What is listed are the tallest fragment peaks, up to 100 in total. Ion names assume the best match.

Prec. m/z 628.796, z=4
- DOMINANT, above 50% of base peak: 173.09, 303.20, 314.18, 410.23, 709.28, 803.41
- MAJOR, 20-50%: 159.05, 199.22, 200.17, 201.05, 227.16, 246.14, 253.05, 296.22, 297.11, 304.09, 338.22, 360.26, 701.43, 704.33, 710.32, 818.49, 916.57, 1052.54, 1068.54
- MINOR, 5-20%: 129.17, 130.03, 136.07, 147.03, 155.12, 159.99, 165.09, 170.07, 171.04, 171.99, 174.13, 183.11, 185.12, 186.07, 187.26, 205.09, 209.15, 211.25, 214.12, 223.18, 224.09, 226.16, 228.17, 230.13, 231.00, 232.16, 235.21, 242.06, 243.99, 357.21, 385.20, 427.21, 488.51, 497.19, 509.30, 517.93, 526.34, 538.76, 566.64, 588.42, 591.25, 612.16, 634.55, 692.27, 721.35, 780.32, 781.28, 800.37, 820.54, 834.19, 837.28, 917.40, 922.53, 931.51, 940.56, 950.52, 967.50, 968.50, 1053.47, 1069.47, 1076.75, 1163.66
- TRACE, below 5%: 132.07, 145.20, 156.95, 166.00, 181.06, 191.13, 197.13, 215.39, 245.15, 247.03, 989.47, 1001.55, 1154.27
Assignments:
129.17  y_1-H2O
147.03  y_1
214.12  a_2
303.20  y_2
360.26  y_3
385.20  b_3-NH3
701.43  b_6 or y_6-H2O
800.37  y_7-H2O or y_21+++
818.49  y_7
931.51  y_8
1068.54  y_9
1069.47  y_9 isotope
Proposed peptide: IQC[Carbamidomethyl]LGEPESDDTVHIVEDDGRK
Chance of being right: 0.99
Mods: carbamidomethylation on C3 | Elemental formula: C103H166N30O41S | Calculated mass: 2511.1547 Da | Intensity explained: 15% | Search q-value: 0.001 | From protein: FAD-dependent pyridine nucleotide-disulfide oxidoreductase (MSMEI_1381, I7G5J6) | Residues: 332-353 | Taxon: Mycolicibacterium smegmatis | Measured neutral mass: 2511.155 Da | Order not fixed by the main ion series: I1-V13, V16-D19

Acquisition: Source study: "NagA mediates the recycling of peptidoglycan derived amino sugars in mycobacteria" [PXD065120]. The origin of the sample is Mycolicibacterium smegmatis. The sample: material: whole cells; medium: Middlebrook 7H9; time: mid-exponential phase (OD600 0.8); genotype: nagA deletion mutant. Proteolysis: trypsin. MS used: Orbitrap Fusion. Fragment masses are of low resolution, good to about 0.5 m/z.